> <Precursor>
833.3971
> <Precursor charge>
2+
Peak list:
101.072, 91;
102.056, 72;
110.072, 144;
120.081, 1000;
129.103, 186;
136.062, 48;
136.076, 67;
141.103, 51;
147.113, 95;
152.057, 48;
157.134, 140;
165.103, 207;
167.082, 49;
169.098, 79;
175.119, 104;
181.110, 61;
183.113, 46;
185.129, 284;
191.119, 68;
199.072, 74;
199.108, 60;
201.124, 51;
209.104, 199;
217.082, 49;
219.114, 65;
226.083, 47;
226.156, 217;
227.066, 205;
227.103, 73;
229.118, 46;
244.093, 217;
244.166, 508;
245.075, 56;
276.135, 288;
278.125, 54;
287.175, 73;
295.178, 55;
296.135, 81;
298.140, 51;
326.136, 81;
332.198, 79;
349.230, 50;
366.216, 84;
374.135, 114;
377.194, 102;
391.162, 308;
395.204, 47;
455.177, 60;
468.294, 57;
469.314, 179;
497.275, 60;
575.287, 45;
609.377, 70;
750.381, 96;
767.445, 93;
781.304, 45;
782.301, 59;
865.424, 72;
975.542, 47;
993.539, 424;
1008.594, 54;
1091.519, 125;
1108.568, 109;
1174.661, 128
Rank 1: LAFQDPESAAS[Phospho]PKPK, probability 0.95
Modified residues: phosphorylation on S11
Monoisotopic mass: 1664.7811 Da
Share of listed intensity explained: 64%
Bonds covered: 7 of 14
Observed mass: 1664.780 Da
Order not shown by the fragments: L1-A2, Q4-D5, P6-E7, S8-S11, P12-K13
Fragment annotation: Imm-F (120.081); y2 (244.166); y10-H3PO4 (993.539); int(FQD) (391.162); int(FQ) (276.135); b2 (185.129); int(QD) (244.093); y2-H2O (226.156); y1-H2O (129.103); y4 (469.314); a2 (157.134); y10 (1091.519); y11-H3PO4 (1108.568); y1 (147.113); y8-H3PO4 (767.445); Imm-Q (101.072); b3 (332.198); int(ES-H2O) (199.072); int(PE) (227.103); Imm-E (102.056); y8 (865.424); y6-H3PO4 (609.377); int(AF-CO) (191.119); int(AF) (219.114); int(PE-CO) (199.108); y10-H3PO4++ (497.275); int(ES) (217.082); b5 (575.287)

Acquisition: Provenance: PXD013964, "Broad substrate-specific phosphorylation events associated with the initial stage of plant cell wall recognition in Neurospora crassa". The sample derives from Neurospora crassa. Sample conditions: strain: FGSC 2489; genotype: wild type; medium: Vogel's salts, pre-grown on 2% sucrose; treatment: glucomannodextrins; dose: 2 mM; time: 2 minute; extract: IMAC phosphopeptide enrichment. The proteins were cleaved with trypsin. Note that the instrument was Q Exactive.